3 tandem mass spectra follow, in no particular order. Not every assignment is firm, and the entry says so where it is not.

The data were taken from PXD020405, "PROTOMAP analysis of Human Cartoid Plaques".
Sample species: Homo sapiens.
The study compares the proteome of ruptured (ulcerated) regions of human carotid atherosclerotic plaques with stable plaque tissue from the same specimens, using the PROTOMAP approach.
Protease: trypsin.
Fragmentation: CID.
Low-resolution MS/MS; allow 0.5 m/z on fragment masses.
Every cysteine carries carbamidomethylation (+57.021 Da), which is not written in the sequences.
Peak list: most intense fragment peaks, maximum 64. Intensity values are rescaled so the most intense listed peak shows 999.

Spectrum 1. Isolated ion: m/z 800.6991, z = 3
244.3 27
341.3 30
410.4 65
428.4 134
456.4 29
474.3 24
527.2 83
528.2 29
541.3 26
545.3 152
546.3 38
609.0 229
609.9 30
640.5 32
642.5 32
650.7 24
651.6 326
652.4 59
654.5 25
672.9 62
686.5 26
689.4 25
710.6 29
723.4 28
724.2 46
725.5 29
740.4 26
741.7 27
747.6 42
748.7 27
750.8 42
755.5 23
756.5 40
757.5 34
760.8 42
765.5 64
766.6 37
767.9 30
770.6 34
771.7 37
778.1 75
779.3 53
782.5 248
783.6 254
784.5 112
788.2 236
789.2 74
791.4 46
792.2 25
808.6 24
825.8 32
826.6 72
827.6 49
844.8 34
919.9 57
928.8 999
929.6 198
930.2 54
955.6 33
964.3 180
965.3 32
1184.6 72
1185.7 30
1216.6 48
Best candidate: TDDAAAPALETQPQGDEEDIASR
Certainty: probable
PTMs: none
Cleavages seen: 7 of 22
Interpreted peaks:
928.8: y17++
782.5: b16-H2O++
788.2: y14++
609.0: y11++
964.3: y18++
545.3: b6
428.4: y4-H2O
527.2: b6-H2O
826.6: b9
1184.6: b12
672.9: y12++
827.6: b9 isotope
1216.6: y11
546.3: b6 isotope
955.6: b10
642.5: b7
1185.7: b12 isotope
528.2: b6-H2O isotope
723.4: y13++
474.3: b5

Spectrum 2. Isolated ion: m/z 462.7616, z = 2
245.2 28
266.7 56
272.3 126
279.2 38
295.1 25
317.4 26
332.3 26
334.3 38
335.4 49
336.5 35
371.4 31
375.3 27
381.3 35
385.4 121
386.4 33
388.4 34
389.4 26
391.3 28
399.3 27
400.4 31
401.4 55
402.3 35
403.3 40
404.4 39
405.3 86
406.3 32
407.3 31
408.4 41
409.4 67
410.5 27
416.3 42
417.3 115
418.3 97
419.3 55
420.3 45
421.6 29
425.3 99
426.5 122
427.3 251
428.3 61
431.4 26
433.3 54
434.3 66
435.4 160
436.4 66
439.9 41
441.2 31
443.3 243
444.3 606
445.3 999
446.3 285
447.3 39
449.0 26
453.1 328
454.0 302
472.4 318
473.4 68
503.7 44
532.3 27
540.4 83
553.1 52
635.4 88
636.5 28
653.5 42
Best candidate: APHPHIPR
Certainty: probable
PTMs: none
Cleavages seen: 4 of 7
Interpreted peaks:
427.3: y7++
272.3: y2
385.4: y3
635.4: b6-H2O
540.4: b5
653.5: b6
403.3: b4
386.4: y3 isotope
636.5: b6-H2O isotope

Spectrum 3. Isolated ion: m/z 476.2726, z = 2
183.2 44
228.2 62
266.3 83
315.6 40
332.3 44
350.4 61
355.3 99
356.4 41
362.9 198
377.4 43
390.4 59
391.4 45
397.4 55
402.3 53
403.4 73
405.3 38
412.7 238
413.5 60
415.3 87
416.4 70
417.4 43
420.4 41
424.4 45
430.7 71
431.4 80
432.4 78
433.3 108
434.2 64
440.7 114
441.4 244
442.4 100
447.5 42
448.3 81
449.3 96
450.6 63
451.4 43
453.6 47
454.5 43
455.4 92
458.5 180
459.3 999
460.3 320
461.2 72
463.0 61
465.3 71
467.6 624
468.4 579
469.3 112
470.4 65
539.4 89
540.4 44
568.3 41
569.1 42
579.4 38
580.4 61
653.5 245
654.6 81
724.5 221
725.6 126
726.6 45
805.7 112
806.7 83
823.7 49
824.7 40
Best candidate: [Gln->pyro-Glu]-QRGSKPAPK
Certainty: uncertain
Interpreted peaks:
467.6: p-H2O++
412.7: y4 or b4
805.7: b8
315.6: y3